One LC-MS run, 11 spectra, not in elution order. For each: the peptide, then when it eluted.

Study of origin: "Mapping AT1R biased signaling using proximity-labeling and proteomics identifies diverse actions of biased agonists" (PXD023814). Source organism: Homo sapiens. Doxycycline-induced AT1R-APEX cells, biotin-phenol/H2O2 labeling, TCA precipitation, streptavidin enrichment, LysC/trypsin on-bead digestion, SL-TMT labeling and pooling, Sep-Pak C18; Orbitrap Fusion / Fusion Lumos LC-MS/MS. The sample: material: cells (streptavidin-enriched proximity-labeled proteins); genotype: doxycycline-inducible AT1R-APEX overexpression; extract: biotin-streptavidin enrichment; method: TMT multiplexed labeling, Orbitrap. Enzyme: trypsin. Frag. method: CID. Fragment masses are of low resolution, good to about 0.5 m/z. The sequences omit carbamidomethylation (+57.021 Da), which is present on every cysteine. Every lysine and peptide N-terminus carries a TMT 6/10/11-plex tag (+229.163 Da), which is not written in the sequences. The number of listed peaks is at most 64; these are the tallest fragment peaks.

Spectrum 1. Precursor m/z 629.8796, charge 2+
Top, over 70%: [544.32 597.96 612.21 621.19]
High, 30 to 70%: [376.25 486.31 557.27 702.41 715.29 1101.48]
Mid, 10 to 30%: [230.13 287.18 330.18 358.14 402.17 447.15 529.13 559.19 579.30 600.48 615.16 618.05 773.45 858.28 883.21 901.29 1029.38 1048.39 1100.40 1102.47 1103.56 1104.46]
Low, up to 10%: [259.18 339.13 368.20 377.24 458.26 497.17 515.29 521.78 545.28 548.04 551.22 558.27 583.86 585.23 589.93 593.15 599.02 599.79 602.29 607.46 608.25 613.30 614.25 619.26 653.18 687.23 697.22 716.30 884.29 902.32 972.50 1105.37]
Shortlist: {"GAQAASPAK": "99%"}
Fragment assignments: a1 259.18 | b1 287.18 | a2 330.18 | b2 358.14 | y1 376.25 | y1 M+1 377.24 | y2 447.15 | a3 458.26 | b3 486.31 | y3 544.32 | y3 M+1 545.28 | b4 557.27 | b4 M+1 558.27 | precursor-H2O²⁺ 621.19 | b6-H2O 697.22 | y5 702.41 | b6 715.29 | b6 M+1 716.30 | y6 773.45 | y8 972.50
Recorded at 9.5 min

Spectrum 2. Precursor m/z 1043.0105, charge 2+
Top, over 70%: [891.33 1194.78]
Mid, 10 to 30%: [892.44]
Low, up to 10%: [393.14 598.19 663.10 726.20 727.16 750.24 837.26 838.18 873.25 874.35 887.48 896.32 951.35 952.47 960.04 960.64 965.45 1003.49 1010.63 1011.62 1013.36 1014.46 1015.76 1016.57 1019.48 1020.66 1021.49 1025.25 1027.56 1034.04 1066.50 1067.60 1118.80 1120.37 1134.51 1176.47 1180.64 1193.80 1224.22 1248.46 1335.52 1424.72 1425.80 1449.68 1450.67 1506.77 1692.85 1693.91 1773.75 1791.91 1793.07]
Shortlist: {"STGSTSSQTQPGTGWVQF": "99%"}
Fragment assignments: b7 837.26 | b7 M+1 838.18 | y8-H2O 873.25 | y8 891.33 | y8 M+1 892.44 | b8 965.45 | y9 1019.48 | y9 M+1 1020.66 | precursor-H2O²⁺ 1034.04 | b9 1066.50 | b9 M+1 1067.60 | y10 1120.37 | b10-H2O 1176.47 | b10 1194.78 | b13 1449.68 | b13 M+1 1450.67 | b15 1692.85 | b15 M+1 1693.91 | b16 1791.91 | b16 M+1 1793.07
Recorded at 50.9 min

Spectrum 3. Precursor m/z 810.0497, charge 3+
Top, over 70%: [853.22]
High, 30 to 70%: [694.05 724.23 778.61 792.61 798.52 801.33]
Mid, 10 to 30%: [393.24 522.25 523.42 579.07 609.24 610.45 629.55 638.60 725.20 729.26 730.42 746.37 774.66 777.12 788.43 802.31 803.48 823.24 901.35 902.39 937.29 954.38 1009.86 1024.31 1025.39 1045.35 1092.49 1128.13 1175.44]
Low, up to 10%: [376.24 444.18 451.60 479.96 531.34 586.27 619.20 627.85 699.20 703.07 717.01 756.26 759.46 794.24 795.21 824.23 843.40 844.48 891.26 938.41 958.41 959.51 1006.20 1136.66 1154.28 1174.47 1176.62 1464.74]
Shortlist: {"ELNSEVGSETESNVDSEFAR": "99%"}
Fragment assignments: y3 393.24 | a2 444.18 | y4 522.25 | b3 586.27 | y5 609.24 | y11²⁺ 627.85 | b11-H2O²⁺ 694.05 | b11²⁺ 703.07 | y6 724.23 | y6 M+1 725.20 | b12²⁺ 746.37 | b13-H2O²⁺ 794.24 | y7 823.24 | y7 M+1 824.23 | b14²⁺ 853.22 | b6 901.35 | y8 937.29 | y8 M+1 938.41 | b16²⁺ 954.38 | b7 958.41 | y9 1024.31 | y9 M+1 1025.39 | b8 1045.35 | b18²⁺ 1092.49 | b9 1174.47
Recorded at 37.0 min

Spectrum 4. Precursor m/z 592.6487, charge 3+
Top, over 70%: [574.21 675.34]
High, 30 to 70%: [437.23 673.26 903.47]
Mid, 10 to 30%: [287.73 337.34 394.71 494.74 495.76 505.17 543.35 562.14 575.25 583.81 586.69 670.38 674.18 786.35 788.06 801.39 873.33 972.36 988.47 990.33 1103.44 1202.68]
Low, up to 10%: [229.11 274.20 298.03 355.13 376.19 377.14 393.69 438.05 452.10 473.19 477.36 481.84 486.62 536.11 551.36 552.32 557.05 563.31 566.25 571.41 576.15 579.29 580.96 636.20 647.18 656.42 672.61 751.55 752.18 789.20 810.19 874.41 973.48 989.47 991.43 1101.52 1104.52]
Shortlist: {"CDGLIDSLVHYVR": "99%"}
Fragment assignments: y2 274.20 | y4²⁺ 287.73 | y5²⁺ 337.34 | y6²⁺ 393.69 | b5²⁺ 394.71 | y3 or y7²⁺ 437.23 | b6²⁺ 452.10 | y8²⁺ 494.74 | b7²⁺ 495.76 | b2 505.17 | b8-H2O²⁺ 543.35 | y9²⁺ 551.36 | b3 562.14 | b3 M+1 563.31 | y4 574.21 | y4 M+1 575.25 | precursor-H2O³⁺ 586.69 | y11²⁺ 636.20 | b10²⁺ 670.38 | y5 673.26 | y5 M+1 674.18 | b4 675.34 | y6 786.35 | b12²⁺ 801.39 | y7 873.33 | y7 M+1 874.41 | b6 903.47 | b7-H2O 972.36 | b7-H2O M+1 973.48 | y8 988.47 | y8 M+1 989.47 | b7 990.33 | b7 M+1 991.43 | y9 1101.52 | b8 1103.44 | b8 M+1 1104.52 | b9 1202.68
Recorded at 68.8 min

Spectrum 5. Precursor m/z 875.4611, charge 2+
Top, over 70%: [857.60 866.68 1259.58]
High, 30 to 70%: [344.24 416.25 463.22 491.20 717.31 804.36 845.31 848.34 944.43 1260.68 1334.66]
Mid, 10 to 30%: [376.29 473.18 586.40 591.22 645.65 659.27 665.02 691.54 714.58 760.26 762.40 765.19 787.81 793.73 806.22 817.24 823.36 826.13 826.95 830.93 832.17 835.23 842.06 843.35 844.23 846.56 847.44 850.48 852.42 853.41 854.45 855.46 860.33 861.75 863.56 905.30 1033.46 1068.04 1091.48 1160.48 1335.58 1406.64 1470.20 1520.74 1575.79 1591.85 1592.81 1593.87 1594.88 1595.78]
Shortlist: {"NFPEQVFQDLQR": "99%"}
Fragment assignments: b1 344.24 | y3 416.25 | a2 463.22 | b2-H2O 473.18 | b2 491.20 | y5 659.27 | b4 717.31 | y6 806.22 | b5 845.31 | precursor-H2O²⁺ 866.68 | y7 905.30 | b6 944.43 | y8 1033.46 | b7 1091.48 | y10 1259.58 | y10 M+1 1260.68 | b9 1334.66 | b9 M+1 1335.58 | y11 1406.64 | b11 1575.79
Recorded at 65.5 min

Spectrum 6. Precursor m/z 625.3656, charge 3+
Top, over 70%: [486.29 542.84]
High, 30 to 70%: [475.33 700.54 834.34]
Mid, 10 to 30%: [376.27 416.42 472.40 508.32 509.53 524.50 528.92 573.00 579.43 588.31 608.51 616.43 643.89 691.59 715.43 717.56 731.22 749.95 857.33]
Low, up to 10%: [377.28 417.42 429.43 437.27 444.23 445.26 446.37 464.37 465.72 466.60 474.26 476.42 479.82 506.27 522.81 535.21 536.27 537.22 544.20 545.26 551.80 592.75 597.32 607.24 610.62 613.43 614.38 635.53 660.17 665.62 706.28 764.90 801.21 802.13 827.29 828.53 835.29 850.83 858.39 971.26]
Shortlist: {"MIAAEQGNLEIVK": "99%"}
Fragment assignments: y1 376.27 | y1 M+1 377.28 | b6²⁺ 437.27 | b2 474.26 | y2 475.33 | y2 M+1 476.42 | b3 545.26 | b9²⁺ 579.43 | y3 588.31 | b4 616.43 | b10²⁺ 643.89 | b11-H2O²⁺ 691.59 | b11²⁺ 700.54 | y4 717.56 | b12²⁺ 749.95
Recorded at 55.4 min

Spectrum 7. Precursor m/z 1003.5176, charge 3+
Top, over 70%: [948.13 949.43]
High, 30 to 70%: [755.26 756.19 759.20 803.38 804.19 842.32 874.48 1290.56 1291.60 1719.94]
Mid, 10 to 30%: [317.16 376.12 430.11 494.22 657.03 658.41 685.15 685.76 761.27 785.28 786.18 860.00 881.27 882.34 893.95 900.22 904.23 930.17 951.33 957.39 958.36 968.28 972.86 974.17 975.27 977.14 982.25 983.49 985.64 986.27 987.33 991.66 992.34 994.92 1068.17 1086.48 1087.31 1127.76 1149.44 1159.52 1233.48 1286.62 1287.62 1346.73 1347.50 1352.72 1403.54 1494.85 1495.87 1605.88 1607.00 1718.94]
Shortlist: {"EAQVQYPLQTFAIGM(+15.99)EDSPDLLAAR": "99%"}
Fragment assignments: y3 317.16 | y4 or b2 430.11 | y6 658.41 | y7 755.26 | y7 M+1 756.19 | b5 785.28 | b5 M+1 786.18 | b12²⁺ 803.38 | y8 842.32 | b13²⁺ 860.00 | b6 948.13 | y9 957.39 | y9 M+1 958.36 | y18²⁺ 982.25 | y10 1086.48 | y10 M+1 1087.31 | b18²⁺ 1127.76 | y11 1233.48 | b9 1286.62 | b9 M+1 1287.62 | y12 or y23²⁺ 1290.56 | b22²⁺ 1346.73 | y13 1403.54 | b12 1605.88 | b12 M+1 1607.00 | b13 1718.94
Recorded at 79.9 min

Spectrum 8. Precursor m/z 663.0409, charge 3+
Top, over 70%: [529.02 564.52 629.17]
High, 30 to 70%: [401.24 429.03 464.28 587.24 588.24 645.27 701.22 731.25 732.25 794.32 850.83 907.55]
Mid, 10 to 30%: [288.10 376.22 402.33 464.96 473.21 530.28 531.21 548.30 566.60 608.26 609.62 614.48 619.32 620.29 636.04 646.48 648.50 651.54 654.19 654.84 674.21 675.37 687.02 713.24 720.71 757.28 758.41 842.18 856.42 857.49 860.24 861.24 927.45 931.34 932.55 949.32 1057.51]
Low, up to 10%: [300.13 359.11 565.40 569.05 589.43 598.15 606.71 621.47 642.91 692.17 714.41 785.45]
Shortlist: {"AFPLVVAEAEGSGELLR": "99%"}
Fragment assignments: y2 288.10 | y3 401.24 | y3 M+1 402.33 | b8²⁺ 529.02 | y4 530.28 | b9²⁺ 564.52 | y5 587.24 | b10²⁺ 629.17 | y6 674.21 | b12²⁺ 701.22 | y7 731.25 | b14²⁺ 794.32 | b15²⁺ 850.83 | b6 856.42 | b7 927.45 | y9 931.34
Recorded at 81.7 min

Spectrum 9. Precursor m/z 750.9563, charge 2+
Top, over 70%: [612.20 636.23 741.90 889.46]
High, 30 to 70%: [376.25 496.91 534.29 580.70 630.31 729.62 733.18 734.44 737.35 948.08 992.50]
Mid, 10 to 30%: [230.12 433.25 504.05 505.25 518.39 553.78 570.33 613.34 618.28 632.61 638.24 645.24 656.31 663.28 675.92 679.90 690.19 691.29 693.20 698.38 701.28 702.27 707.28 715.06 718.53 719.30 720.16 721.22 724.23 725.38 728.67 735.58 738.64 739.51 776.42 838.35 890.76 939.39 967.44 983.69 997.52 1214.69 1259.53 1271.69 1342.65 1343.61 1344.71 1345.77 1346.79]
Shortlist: {"GPLDLIETGK": "99%"}
Fragment assignments: y1 376.25 | y2 433.25 | y3 534.29 | b4 612.20 | b4 M+1 613.34 | y4 663.28 | b5-H2O 707.28 | b5 725.38 | precursor-H2O²⁺ 741.90 | y5 776.42 | b6 838.35 | y6 889.46 | b7 967.44 | y9 1214.69
Recorded at 58.9 min

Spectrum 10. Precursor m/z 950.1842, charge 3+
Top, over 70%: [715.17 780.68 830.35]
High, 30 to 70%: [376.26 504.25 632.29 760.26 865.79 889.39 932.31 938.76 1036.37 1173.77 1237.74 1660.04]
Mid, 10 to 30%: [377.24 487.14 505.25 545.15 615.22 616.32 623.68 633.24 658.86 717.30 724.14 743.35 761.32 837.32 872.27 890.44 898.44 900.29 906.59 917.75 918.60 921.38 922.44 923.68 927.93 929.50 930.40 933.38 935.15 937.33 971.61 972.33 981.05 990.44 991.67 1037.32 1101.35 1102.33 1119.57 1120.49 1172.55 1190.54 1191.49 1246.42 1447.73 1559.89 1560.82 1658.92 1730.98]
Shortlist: {"TDVATGFDPLSLLVAETEQQQK": "99%"}
Fragment assignments: y1 376.26 | y1 M+1 377.24 | y2 504.25 | y2 M+1 505.25 | b3 545.15 | b4 616.32 | y3 632.29 | y3 M+1 633.24 | b5 717.30 | b12²⁺ 724.14 | y4-NH3 743.35 | y4 760.26 | y4 M+1 761.32 | b13²⁺ 780.68 | b14²⁺ 830.35 | b15²⁺ 865.79 | y5 889.39 | y5 M+1 890.44 | b7 921.38 | b16²⁺ 930.40 | b17-H2O²⁺ 971.61 | y6 990.44 | b8 1036.37 | b8 M+1 1037.32 | y7 1119.57 | y7 M+1 1120.49 | y8-H2O 1172.55 | y8 1190.54 | b10 1246.42 | b13 1559.89 | b13 M+1 1560.82 | b14 1658.92
Recorded at 102.1 min

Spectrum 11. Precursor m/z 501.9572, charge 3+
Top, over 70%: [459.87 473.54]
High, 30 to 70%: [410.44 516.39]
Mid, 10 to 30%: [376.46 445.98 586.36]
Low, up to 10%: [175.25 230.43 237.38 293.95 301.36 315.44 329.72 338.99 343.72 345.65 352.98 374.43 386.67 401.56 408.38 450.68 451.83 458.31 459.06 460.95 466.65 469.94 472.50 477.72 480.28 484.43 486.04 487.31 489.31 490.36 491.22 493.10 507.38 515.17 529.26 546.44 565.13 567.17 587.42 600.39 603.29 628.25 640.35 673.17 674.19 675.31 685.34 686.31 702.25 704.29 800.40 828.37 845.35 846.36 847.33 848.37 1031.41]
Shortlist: {"SYSHDVLPK": "99%"}
Fragment assignments: y2²⁺ 237.38 | b4²⁺ 352.98 | y1 376.46 | b5²⁺ 410.44 | b6²⁺ 459.87 | y2 473.54 | b2 480.28 | b7²⁺ 516.39 | b8²⁺ 565.13 | y3 586.36 | y3 M+1 587.42 | y4 685.34 | y4 M+1 686.31 | y5 800.40
Recorded at 20.9 min